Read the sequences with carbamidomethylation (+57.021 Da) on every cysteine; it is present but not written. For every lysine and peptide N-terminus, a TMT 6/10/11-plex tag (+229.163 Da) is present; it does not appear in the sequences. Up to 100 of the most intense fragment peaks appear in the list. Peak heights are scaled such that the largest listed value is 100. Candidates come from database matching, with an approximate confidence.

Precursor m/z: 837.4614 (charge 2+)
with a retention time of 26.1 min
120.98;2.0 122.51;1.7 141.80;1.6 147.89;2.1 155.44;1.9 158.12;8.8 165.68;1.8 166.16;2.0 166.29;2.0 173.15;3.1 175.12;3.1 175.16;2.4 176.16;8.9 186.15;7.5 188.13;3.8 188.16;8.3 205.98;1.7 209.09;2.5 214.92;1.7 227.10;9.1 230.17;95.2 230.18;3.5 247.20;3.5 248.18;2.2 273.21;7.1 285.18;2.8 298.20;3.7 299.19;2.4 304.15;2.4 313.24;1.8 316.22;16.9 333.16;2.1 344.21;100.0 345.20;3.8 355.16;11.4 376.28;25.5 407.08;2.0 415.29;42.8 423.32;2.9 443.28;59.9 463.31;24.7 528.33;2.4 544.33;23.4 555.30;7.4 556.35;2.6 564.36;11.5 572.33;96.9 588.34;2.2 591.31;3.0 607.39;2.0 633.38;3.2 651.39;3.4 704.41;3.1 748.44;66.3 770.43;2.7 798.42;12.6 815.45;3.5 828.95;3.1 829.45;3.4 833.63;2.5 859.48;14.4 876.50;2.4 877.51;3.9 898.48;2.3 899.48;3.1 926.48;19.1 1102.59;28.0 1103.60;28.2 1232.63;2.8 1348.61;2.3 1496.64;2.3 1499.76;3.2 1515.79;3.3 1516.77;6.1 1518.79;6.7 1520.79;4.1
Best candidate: NVEPEQPSTSK (almost certain, 99%)
Calculated mass: 1672.9038 Da | Precursor error: +2.7 ppm | Intensity explained: 81% | Bond coverage: 9 of 10 | Observed mass: 1672.908 Da
Peak assignments:
- y1, 376.28
- y2, 463.31
- y3, 564.36
- y4, 651.39
- y5, 748.44
- y6, 876.50
- y8, 1102.59
- b1, 344.21
- b2, 443.28
- b3, 572.33
- b5, 798.42
- b6, 926.48
- y4-H2O, 633.38
- y6-NH3, 859.48
- b3-NH3, 555.30
- a1, 316.22
- a2, 415.29
- a3, 544.33
- a5, 770.43
- a6, 898.48
- precursor-NH3^2, 828.95
- int(EP-H2O), 209.09
- int(EP), 227.10
- int(PEQ), 355.16
- tag ion, 230.17
- precursor-NH3^2 M+1, 829.45
- y8 M+1, 1103.60

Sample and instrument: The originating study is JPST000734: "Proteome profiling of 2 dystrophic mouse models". The sample was obtained from Mus musculus. The proteins were cleaved with trypsin. Spectra were acquired by HCD fragmentation; the instrument was Q Exactive.